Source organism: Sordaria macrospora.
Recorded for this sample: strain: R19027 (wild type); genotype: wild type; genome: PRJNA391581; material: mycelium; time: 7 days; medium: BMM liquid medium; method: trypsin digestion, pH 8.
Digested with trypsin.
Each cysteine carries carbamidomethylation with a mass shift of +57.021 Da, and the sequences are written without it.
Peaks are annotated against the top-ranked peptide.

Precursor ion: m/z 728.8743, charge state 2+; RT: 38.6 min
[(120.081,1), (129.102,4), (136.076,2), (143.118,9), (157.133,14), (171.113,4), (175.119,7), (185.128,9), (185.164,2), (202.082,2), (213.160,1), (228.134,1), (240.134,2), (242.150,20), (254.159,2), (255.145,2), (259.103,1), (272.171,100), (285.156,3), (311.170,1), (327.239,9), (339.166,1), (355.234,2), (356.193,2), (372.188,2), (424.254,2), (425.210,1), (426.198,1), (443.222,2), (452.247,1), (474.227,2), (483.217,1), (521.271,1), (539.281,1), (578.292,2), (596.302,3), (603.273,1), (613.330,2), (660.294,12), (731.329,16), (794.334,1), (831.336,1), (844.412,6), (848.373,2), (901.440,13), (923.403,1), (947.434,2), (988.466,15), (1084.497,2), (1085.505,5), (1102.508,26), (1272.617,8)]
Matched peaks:
143.118 int. IG-CO
157.133 a(2)
171.113 int. IG
175.119 y(1)
185.128 b(2)
202.082 int. NS
228.134 int. IN
242.150 b(3)
254.159 y(2)-H2O
255.145 y(2)-NH3
259.103 int. NSG
272.171 y(2)
285.156 int. GIN
327.239 a(4)
355.234 b(4)
372.188 int. GINS
452.247 b(5)-NH3
474.227 y(4)
539.281 b(6)-NH3
596.302 b(7)-NH3
603.273 y(5)
613.330 b(7)
660.294 y(6)
731.329 y(7)
844.412 y(8)
901.440 y(9)
988.466 y(10)
1084.497 y(11)-H2O
1102.508 y(11)
1272.617 y(13)
Top candidate: AIGINSGLAGESDPR
Assignment confidence: 99%
Modifications: none
Chemical formula: C60H101N19O23
Monoisotopic mass: 1455.7318 Da
Precursor mass error: +1.6 ppm
Explained intensity: 88%
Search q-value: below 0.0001
From protein: SMODS and SLOG-associating 2TM effector domain-containing protein (SMACR_07362, A0A8S8ZNQ6)
Precursor neutral mass: 1455.734 Da